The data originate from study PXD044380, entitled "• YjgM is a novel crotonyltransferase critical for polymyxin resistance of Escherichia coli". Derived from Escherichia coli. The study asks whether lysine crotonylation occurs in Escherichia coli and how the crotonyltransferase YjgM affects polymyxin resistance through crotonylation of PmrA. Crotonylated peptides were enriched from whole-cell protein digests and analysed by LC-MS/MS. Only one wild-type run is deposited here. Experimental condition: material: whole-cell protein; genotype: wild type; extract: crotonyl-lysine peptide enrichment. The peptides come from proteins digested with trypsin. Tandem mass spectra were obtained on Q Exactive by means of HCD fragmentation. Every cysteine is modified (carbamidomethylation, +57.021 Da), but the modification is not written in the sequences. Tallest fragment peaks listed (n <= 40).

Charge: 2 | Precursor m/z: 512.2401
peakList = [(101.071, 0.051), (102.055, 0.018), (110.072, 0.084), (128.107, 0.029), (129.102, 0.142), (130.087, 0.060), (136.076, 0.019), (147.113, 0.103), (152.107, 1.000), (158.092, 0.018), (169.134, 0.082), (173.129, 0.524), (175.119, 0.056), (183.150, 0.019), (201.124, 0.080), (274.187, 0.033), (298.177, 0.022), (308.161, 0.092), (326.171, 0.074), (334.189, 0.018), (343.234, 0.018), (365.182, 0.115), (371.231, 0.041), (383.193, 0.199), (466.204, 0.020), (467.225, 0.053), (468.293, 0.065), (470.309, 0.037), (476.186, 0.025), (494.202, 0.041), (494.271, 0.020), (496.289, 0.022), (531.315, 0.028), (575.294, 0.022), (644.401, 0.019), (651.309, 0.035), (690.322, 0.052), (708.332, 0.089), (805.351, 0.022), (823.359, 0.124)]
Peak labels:
| m/z | ion |
|---|---|
| 173.13 | a2 |
| 823.36 | y7 |
| 708.33 | y6 |
| 110.07 | Imm-H |
| 201.12 | b2 |
| 467.23 | y3 |
| 690.32 | y6-H2O |
| 651.31 | y5 |
| 805.35 | y7-H2O |
Possible identities: {"TVDGPSHK[Crotonyl]D": "90%"}
Mods: crotonylation on K8; Calculated mass: 1022.4669 Da; Precursor error: -1.2 ppm; Explained intensity: 30%; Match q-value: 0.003; Protein: Glyceraldehyde-3-phosphate dehydrogenase A (gapA, P0A9B4); Precursor neutral mass: 1022.466 Da; Peptide ends: one end was not made by the enzyme; Order taken from the database: T1-V2, P5-S6, H7-D9